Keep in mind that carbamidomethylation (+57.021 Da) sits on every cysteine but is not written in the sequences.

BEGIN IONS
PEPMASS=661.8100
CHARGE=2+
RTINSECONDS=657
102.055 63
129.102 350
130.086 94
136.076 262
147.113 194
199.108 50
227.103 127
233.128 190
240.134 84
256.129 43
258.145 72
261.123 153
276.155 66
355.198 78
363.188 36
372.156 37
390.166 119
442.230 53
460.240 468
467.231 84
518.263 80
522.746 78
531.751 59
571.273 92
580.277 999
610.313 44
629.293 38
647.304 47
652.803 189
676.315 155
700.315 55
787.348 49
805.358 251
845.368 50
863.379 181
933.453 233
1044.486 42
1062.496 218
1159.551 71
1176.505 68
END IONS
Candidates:
#1 YPEKESEPSEK [confident]
Chemical formula: C57H87N13O23; Monoisotopic mass: 1321.6038 Da; Mass error: +1.3 ppm; From protein: E3 ubiquitin-protein ligase RBBP6 (RBBP6, Q7Z6E9); Residues: 1362-1372; Organism: Homo sapiens; Precursor neutral mass: 1321.605 Da
Annotated peaks:
147.113 y1 +K
276.155 y2 +E
363.188 y3 +S
460.240 y4 +P
676.315 y6 +SE
805.358 y7 +E
933.453 y8 +K
467.231 y8^2+
1062.496 y9 +E
531.751 y9^2+
1159.551 y10 +P
580.277 y10^2+
261.123 b2 +YP
390.166 b3 +E
518.263 b4 +K
647.304 b5 +E
863.379 b7 +SE
1176.505 b10 +PSE
129.102 y1-H2O
130.086 y1-NH3
258.145 y2-H2O
442.230 y4-H2O
571.273 y5-H2O
787.348 y7-H2O
1044.486 y9-H2O
522.746 y9-H2O^2+
372.156 b3-H2O
629.293 b5-H2O
845.368 b7-H2O
233.128 a2
652.803 precursor-H2O^2+
199.108 internal PE-CO
227.103 internal PE
355.198 internal PEK
700.315 internal PEKESE
102.055 imm(E)
136.076 imm(Y)

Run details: The origin of the sample is Homo sapiens. Conditions of this sample: strain: HEK293T; material: cells; treatment: MAGED2 R446C bait; genotype: MAGED2 R446C. Digestion protease: trypsin. Precursor fragmentation: HCD.